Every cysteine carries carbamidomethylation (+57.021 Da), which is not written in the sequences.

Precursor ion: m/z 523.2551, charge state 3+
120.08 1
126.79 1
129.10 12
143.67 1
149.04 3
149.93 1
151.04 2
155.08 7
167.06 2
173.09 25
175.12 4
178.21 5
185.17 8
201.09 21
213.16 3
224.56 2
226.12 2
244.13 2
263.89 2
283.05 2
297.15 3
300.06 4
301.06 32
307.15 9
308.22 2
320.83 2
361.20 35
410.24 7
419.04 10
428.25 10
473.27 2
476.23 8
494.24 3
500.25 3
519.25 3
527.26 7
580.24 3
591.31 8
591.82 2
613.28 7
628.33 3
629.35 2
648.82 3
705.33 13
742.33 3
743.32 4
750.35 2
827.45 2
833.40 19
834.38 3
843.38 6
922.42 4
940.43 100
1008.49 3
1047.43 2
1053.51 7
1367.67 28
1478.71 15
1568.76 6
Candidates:
1) AEADKLPTEHDWR (confidence 99%)
PTMs: none; Theoretical neutral mass: 1566.7427 Da; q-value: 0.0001; Protein: Digestive cysteine proteinase 2 (LOC113494464, A0A7E5VJZ2); Precursor neutral mass: 1566.743 Da; Order not shown by the fragments: A1-E2
Assignments: 173.09 [a2], 175.12 [y1], 201.09 [b2], 244.13 [a3], 307.15 [y4(2+)], 361.20 [y2], 428.25 [int. ADKL], 476.23 [y3], 527.26 [y8(2+)], 580.24 [int. PTEHD], 591.31 [y9(2+)], 613.28 [y4], 628.33 [b6], 648.82 [y10(2+)], 742.33 [y5], 843.38 [y6], 922.42 [y7-18], 940.43 [y7], 1053.51 [y8], 1367.67 [y11], 1478.71 [y12-18]

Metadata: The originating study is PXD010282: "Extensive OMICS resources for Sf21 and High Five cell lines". Species listed for the study: Spodoptera frugiperda and Trichoplusia ni. The digesting enzyme was trypsin. The software merged each recognised isotope cluster into one peak at charge 1.